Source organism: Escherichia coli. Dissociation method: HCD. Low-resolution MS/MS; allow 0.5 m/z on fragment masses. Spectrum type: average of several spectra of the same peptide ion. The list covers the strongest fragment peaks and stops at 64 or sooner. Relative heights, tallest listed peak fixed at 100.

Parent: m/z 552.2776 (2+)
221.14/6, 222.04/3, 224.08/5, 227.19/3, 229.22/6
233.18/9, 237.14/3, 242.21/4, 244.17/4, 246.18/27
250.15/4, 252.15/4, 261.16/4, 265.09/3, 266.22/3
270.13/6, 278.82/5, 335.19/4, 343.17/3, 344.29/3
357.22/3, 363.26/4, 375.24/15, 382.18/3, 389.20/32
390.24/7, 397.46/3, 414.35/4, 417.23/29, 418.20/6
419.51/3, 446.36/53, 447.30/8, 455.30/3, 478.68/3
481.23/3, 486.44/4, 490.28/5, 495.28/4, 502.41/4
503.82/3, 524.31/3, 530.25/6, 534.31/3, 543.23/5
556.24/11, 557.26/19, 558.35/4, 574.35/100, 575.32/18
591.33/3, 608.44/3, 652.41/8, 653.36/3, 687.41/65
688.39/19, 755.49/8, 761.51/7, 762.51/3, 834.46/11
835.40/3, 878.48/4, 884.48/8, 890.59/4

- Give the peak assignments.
  246.18 [y2 +AR], 375.24 [y3 +E], 446.36 [y4 +A], 574.35 [y5 +Q], 687.41 [y6 +L], 834.46 [y7 +F], 270.13 [b3 +Q[Gln->pyro-Glu]SA], 417.23 [b4 +F], 530.25 [b5 +L], 357.22 [y3-18], 556.24 [y5-18], 557.26 [y5-17], 252.15 [b3-18], 242.21 [a3], 389.20 [a4], 418.20 [b4 M+1], 447.30 [y4 M+1], 558.35 [y5-17 M+1], 575.32 [y5 M+1], 688.39 [y6 M+1], 835.40 [y7 M+1]

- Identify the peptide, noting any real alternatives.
  Q[Gln->pyro-Glu]SAFLQAEAR
Estimated confidence: 0.99

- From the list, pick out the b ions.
  b3, b4 and b5.

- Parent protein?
  Protein QmcA (qmcA, P0AA53), residues 216 to 225.